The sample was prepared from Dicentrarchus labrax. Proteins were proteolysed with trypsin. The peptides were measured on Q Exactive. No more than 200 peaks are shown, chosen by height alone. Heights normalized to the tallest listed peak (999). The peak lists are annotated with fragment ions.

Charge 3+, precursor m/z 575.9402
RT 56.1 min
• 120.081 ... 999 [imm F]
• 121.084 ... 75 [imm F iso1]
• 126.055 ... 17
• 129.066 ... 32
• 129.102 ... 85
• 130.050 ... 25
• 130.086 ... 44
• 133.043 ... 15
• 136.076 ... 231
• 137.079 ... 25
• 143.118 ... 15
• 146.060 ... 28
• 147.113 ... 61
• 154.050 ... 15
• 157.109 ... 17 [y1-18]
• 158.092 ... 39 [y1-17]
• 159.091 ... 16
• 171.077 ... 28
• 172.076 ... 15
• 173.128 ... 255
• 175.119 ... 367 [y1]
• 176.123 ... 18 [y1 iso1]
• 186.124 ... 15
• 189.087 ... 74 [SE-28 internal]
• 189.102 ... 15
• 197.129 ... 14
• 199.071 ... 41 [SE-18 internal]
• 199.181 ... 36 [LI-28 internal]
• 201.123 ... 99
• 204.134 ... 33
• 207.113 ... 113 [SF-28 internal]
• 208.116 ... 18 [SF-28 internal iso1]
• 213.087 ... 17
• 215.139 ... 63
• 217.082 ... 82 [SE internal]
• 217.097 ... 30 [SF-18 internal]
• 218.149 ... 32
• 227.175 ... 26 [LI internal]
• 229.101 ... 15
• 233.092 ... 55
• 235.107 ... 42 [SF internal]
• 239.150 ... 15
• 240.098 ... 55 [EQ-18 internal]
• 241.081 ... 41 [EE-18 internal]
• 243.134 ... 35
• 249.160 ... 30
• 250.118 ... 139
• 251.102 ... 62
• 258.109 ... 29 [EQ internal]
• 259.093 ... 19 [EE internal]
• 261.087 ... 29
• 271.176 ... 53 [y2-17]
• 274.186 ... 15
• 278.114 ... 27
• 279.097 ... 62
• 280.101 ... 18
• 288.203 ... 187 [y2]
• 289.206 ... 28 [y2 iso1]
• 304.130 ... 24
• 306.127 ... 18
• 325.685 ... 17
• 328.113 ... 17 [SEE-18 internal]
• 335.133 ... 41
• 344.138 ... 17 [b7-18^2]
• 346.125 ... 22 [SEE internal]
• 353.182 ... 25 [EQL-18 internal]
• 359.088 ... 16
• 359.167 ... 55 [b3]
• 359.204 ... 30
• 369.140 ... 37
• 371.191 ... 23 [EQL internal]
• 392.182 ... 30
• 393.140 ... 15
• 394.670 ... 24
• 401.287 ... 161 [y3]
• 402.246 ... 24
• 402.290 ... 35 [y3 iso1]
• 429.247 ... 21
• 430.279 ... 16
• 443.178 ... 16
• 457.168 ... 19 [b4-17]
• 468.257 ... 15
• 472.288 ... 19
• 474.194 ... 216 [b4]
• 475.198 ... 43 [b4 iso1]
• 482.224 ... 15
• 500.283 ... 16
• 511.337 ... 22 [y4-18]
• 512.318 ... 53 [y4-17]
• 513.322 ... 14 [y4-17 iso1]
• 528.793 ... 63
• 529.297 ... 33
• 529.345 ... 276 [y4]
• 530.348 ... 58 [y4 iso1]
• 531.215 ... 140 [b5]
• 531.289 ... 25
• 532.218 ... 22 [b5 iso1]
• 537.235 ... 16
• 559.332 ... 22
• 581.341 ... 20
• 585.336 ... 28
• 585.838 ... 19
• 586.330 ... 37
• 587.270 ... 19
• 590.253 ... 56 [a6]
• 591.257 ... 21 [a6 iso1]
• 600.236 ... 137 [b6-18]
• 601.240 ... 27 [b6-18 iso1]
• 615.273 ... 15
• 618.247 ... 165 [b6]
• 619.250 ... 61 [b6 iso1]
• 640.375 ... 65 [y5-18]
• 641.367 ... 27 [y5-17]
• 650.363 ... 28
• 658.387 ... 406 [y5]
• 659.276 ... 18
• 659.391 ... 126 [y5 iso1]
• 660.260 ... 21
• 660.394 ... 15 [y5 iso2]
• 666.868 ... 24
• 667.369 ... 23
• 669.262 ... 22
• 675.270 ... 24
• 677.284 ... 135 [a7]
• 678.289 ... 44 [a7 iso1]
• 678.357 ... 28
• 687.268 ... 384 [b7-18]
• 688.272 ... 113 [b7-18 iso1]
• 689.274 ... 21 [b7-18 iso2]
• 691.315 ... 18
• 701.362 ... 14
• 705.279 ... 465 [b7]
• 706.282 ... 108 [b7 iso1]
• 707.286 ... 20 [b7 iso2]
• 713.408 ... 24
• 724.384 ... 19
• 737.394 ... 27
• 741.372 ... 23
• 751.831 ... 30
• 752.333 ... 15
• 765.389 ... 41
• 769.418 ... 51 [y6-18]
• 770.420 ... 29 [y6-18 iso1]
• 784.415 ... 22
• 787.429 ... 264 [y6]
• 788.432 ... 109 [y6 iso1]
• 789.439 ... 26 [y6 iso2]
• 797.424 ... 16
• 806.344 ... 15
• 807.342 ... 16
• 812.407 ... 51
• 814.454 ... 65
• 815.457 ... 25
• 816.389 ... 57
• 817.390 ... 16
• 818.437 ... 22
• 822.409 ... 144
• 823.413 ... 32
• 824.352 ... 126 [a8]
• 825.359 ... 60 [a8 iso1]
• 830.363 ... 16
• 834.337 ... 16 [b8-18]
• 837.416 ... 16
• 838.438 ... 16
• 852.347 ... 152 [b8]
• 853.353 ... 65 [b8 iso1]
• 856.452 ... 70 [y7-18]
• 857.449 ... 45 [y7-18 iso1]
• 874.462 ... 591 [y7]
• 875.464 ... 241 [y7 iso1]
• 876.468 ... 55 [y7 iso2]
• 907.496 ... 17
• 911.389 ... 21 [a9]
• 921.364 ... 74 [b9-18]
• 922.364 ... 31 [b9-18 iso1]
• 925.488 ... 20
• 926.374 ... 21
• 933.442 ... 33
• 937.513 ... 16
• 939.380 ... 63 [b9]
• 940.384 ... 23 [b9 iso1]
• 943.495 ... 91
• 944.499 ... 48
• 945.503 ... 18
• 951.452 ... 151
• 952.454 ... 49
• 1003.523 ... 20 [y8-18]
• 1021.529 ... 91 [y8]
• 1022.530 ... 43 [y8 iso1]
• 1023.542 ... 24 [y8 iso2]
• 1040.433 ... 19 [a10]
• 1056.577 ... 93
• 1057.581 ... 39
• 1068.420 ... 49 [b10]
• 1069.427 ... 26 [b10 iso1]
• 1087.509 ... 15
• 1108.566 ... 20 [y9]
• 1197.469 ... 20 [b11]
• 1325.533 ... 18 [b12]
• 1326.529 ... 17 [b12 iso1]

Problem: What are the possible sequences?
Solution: RSDDGSSFSEEQLIR
Est. probability: 99%
Competing matches: -
Likely interfering peptide: NYDYILETGRAPQGK [z=3] - y1 147.11, y2 204.13, b2 278.11, b3 393.14, y4 429.25, y5 500.28, y7 713.41, y8 814.45, y9 943.50, y10 1056.58